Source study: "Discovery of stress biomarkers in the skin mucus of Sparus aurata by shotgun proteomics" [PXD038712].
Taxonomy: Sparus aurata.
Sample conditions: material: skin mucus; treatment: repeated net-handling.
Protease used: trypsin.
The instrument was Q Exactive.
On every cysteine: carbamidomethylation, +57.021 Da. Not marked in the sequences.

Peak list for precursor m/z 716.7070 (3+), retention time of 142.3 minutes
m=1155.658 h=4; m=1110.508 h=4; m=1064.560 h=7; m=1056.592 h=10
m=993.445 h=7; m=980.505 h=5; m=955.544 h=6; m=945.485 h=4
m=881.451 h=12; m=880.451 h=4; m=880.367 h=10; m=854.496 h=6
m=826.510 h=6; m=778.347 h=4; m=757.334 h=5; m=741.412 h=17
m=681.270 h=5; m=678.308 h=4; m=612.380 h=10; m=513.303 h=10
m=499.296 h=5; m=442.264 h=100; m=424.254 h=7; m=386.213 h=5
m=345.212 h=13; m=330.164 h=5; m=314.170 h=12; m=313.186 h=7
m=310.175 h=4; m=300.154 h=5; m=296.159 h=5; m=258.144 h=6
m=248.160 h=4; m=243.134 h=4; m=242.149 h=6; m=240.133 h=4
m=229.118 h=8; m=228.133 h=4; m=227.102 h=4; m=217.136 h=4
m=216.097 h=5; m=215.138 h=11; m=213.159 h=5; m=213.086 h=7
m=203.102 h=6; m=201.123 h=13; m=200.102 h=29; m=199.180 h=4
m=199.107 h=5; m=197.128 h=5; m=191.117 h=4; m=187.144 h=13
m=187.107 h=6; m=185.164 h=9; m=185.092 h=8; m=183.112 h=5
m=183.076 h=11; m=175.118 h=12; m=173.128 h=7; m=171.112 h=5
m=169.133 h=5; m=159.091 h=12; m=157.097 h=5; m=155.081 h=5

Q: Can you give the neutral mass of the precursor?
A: The calculation (m/z − 1.00728) × 3 returns 2147.099 Da.

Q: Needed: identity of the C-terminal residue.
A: It is lysine (K).

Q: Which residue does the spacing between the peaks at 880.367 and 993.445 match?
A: The match is leucine or isoleucine (L/I): gap 113.078, residue mass 113.084.

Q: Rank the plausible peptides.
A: AQLSDYSDIVTTLDLAPPTK, secure

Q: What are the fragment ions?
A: 248.16 -> y2; 345.21 -> y3; 442.26 -> y4; 513.30 -> y5; 741.41 -> y7; 854.50 -> y8; 955.54 -> y9; 1056.59 -> y10; 1155.66 -> y11; 200.10 -> b2; 313.19 -> b3; 678.31 -> b6; 880.37 -> b8; 993.45 -> b9; 424.25 -> y4-H2O; 183.08 -> b2-NH3; 296.16 -> b3-NH3; 171.11 -> PT-CO internal; 173.13 -> LS-CO internal; 183.11 -> LS-H2O internal; 185.09 -> TT-H2O internal; 185.16 -> IV-CO internal; 187.14 -> TL-CO internal; 197.13 -> TL-H2O internal; 199.11 -> PT internal; 201.12 -> LS internal; 203.10 -> TT internal; 213.16 -> IV internal; 215.14 -> TL internal; 229.12 -> DI internal; 242.15 -> QL internal; 300.15 -> DLA internal; 330.16 -> TLD internal

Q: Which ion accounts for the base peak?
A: The peak at m/z 442.264 is y4: the last 4 residues (PPTK), charge 1+.

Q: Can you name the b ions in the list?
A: b2, b3, b6, b8 and b9.

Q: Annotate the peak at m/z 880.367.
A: Identity of m/z 880.367: b8 - the first 8 residues (AQLSDYSD), charge 1+.

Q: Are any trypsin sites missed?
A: No.